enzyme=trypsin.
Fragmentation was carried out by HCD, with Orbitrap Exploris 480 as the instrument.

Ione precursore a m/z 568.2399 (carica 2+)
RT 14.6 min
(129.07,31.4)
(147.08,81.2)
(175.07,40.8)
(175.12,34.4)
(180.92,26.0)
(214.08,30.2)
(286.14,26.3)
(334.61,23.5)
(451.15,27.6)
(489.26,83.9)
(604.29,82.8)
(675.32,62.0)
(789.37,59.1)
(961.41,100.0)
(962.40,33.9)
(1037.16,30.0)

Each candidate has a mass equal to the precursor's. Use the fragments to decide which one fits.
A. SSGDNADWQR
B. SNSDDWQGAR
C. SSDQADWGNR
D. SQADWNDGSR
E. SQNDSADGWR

The answer is A. Matched b and y ions per candidate: 7 for A, 1 for B, 3 for C, 1 for D and 2 for E.

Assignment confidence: 99%
Ions assigned: 175.12 -> y1 +R | 489.26 -> y3 +WQ | 604.29 -> y4 +D | 675.32 -> y5 +A | 789.37 -> y6 +N | 961.41 -> y8 +GD | 175.07 -> b2 +SS | 214.08 -> b3-H2O | 147.08 -> a2